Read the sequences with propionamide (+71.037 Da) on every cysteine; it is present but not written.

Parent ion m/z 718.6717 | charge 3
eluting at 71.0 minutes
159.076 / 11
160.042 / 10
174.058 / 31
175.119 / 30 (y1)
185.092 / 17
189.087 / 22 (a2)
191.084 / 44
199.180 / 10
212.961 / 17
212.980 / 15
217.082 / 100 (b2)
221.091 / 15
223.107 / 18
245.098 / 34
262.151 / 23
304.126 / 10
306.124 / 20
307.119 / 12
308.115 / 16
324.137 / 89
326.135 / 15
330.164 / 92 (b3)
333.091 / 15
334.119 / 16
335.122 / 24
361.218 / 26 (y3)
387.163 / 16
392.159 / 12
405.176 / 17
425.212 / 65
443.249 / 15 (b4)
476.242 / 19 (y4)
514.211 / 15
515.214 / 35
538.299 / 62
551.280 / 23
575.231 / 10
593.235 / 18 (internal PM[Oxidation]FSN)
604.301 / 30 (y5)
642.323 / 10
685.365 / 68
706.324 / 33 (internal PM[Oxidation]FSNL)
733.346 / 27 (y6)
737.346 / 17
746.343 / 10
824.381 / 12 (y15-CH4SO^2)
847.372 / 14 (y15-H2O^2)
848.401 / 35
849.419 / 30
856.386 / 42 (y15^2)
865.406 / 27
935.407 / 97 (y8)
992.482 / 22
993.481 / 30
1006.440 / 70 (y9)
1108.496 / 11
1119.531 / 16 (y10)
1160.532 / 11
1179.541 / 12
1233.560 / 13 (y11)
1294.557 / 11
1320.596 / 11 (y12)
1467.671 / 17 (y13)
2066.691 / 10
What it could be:
#1 SEIIPM[Oxidation]FSNLASDEQDSVR 99%
Modified residues: oxidation on M6; Error: -0.6 ppm

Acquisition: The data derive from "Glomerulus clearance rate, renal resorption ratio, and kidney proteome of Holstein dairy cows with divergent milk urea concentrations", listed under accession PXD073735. In terms of species, the sample is from Bos taurus. Enzymatic digestion was performed using trypsin. The measurements were made on Q Exactive HF.